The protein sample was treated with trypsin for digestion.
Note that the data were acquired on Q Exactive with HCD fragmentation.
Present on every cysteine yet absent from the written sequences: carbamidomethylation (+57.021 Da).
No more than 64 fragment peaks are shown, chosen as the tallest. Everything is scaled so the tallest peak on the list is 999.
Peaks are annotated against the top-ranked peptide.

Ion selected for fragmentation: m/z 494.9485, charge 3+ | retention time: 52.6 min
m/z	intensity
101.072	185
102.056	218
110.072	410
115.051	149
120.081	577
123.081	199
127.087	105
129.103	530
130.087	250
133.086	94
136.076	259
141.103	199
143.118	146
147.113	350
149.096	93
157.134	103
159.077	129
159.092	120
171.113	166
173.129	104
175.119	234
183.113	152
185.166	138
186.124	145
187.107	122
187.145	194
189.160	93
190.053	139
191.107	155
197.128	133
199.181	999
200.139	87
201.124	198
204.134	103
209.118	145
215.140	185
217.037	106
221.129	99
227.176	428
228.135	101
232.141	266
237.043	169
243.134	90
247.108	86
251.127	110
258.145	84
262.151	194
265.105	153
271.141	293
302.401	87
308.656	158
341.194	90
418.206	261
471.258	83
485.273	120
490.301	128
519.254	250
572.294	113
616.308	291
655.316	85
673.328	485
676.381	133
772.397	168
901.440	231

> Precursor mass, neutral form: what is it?
It is 1481.824 Da, since (m/z − 1.00728) × 3 gives that value.

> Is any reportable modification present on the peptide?
Yes (a diglycine remnant of ubiquitin on K4).

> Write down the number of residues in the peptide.
Residues: 13.

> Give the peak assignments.
175.119 = y1 +R, 232.141 = y2 +G, 418.206 = y4 +GE, 519.254 = y5 +T, 616.308 = y6 +P, 308.656 = y6^2+, 673.328 = y7 +G, 772.397 = y8 +V, 901.440 = y9 +E, 572.294 = y10^2+ +K(+114.04), 227.176 = b2 +LL, 251.127 = y5-H2O^2+, 655.316 = y7-H2O, 199.181 = a2, 471.258 = internal K(+114.04)EV, 485.273 = internal LK(+114.04)E, 102.056 = immonium E

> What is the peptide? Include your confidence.
LLLK(+114.04)EVGPTGEGR (99%)

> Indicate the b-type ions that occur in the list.
b2.

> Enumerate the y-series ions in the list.
y1, y2, y4, y5, y6, y7, y8, y9 and y10.

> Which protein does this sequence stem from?
Double zinc ribbon and ankyrin repeat-containing protein 1 (DZANK1, Q9NVP4), residues 608 to 620.

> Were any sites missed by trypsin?
Zero.